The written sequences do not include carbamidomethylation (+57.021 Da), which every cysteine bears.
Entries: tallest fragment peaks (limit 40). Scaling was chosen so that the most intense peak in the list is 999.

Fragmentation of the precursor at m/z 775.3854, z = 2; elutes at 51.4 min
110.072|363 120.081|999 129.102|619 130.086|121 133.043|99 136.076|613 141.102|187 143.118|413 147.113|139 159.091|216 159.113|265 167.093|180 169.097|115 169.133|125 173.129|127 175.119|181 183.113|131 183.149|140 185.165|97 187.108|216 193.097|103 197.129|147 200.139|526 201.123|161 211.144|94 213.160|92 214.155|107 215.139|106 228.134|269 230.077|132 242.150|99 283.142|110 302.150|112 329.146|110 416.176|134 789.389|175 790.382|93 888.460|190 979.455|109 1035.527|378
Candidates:
1. SVNDVFVIEEWGR - 0.99
PTMs: none | Error: -0.7 ppm | Backbone bonds with an ion: 6 of 12 | Order taken from the database: S1-V2, N3-D4, I8-G12
Fragment matches: 175.119 -> y1, 789.389 -> y6, 888.460 -> y7, 1035.527 -> y8, 187.108 -> b2, 416.176 -> b4, 169.097 -> b2-H2O, 283.142 -> b3-H2O, 159.113 -> a2, 329.146 -> internal VND, 120.081 -> F immonium, 159.091 -> W immonium

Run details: Sample conditions: material: liver. Proteolytic enzyme: trypsin. MS/MS fragmentation: HCD.